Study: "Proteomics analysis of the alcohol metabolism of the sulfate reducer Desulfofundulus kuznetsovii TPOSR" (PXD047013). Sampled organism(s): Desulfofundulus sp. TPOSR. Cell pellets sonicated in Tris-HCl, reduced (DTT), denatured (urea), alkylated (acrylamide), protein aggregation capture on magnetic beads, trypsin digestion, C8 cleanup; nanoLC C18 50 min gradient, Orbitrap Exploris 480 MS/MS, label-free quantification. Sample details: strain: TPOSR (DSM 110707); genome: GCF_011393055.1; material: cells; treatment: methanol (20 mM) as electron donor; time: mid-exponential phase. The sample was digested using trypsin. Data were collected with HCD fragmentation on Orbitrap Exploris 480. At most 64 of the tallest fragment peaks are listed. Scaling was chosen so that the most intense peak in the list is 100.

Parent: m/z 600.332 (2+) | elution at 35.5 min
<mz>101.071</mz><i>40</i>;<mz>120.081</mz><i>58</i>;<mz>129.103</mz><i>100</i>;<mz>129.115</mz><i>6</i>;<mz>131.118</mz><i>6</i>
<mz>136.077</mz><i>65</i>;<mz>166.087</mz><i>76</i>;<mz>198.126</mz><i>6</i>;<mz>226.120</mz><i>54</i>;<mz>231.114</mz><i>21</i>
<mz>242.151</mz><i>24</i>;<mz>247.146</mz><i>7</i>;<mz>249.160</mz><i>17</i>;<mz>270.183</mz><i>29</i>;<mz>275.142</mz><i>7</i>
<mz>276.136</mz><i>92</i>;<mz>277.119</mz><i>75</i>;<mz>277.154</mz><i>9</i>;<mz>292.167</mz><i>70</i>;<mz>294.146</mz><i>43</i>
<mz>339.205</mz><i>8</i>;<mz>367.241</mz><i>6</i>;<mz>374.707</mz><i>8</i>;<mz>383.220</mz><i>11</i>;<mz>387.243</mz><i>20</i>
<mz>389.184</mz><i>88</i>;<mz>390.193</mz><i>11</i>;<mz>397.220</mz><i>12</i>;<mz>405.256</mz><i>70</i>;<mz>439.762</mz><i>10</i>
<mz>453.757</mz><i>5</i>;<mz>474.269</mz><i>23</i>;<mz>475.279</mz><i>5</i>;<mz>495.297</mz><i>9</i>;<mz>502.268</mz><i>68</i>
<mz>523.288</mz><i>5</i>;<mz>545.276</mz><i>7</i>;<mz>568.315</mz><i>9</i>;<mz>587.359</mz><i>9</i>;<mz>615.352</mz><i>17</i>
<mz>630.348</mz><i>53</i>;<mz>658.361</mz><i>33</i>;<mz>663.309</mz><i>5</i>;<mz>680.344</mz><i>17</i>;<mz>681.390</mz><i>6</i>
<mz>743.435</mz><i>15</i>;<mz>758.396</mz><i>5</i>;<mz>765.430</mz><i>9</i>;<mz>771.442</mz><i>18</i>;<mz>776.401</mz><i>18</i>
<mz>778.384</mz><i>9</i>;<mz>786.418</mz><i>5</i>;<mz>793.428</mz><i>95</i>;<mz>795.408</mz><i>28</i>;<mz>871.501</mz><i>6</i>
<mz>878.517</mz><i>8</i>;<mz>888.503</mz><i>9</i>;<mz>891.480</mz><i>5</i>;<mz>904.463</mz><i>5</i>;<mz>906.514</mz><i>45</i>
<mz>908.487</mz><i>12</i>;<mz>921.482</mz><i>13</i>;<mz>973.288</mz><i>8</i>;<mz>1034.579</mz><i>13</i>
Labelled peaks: 793.43 = b6 | 276.14 = y2-H2O | 389.18 = internal PQY | 166.09 = y1 | 277.12 = y2-NH3 | 292.17 = b2 | 405.26 = b3 | 502.27 = internal IPQY | 136.08 = immonium Y | 120.08 = immonium F | 226.12 = internal PQ | 906.51 = b7 | 294.15 = y2 | 101.07 = immonium Q | 795.41 = y6 | 242.15 = internal IQ | 387.24 = b3-H2O | 776.40 = b6-NH3 | 249.16 = internal YI-CO | 1034.58 = b8 | 397.22 = b6++ | 908.49 = y7 | 765.43 = a6 | 888.50 = b7-H2O | 778.38 = y6-NH3 | 277.15 = internal YI | 878.52 = a7 | 339.21 = internal IPQ | 275.14 = b2-NH3 | 198.13 = internal PQ-CO | 453.76 = b7++
Candidate: YKIPQYIQF
Confidence: 98%
PTMs: none | Molecular formula: C60H86N12O14 | Theoretical neutral mass: 1198.6386 Da | Explained intensity: 70% | Bond coverage: 5 of 8 | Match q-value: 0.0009 | Order not shown by the fragments: Y1-K2, P4-Y6